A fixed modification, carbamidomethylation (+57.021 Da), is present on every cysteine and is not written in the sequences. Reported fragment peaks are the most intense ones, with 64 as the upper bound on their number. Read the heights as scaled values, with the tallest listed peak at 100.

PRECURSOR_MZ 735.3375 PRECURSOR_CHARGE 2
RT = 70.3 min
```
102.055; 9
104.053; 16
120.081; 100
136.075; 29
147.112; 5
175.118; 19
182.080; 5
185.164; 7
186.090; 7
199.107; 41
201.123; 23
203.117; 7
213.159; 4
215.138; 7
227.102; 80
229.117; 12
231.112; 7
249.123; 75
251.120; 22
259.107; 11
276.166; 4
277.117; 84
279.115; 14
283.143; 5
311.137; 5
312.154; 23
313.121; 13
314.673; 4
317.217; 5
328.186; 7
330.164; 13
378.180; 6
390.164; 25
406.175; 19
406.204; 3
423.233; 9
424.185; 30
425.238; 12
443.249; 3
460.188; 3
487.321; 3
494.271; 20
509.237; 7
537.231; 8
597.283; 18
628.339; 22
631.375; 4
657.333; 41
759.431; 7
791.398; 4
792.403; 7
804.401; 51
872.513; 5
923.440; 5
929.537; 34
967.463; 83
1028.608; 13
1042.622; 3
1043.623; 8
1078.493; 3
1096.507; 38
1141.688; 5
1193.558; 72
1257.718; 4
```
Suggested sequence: FEPEYFYAFTR, 99%
Modified residues: none
Elemental formula: C73H92N14O19
Calculated mass: 1468.6663 Da
Explained intensity: 67%
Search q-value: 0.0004
Source protein: Uncharacterized protein LOC116287747 (LOC116287747, A0A6P8H1M2)
Position in protein: 195-205
Measured neutral mass: 1468.660 Da
Ion assignments: 102.055 (imm E), 120.081 (imm F), 136.075 (imm Y), 175.118 (y1), 199.107 (EP-28 internal), 227.102 (EP internal), 249.123 (a2), 259.107 (b2-18), 276.166 (y2), 277.117 (b2), 283.143 (YF-28 internal), 311.137 (YF internal), 390.164 (PEY internal), 406.204 (y3-17), 423.233 (y3), 494.271 (y4), 537.231 (PEYF internal), 597.283 (y9(2+)), 657.333 (y5), 804.401 (y6), 967.463 (y7), 1078.493 (y8-18), 1096.507 (y8), 1193.558 (y9)

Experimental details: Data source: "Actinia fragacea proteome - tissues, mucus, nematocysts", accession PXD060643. The sample originates from Actinia fragacea. Recorded for this sample: material: nematocysts; extract: SDT buffer protein extract, trypsin digest. Proteolysis: trypsin. The instrument was Q Exactive HF.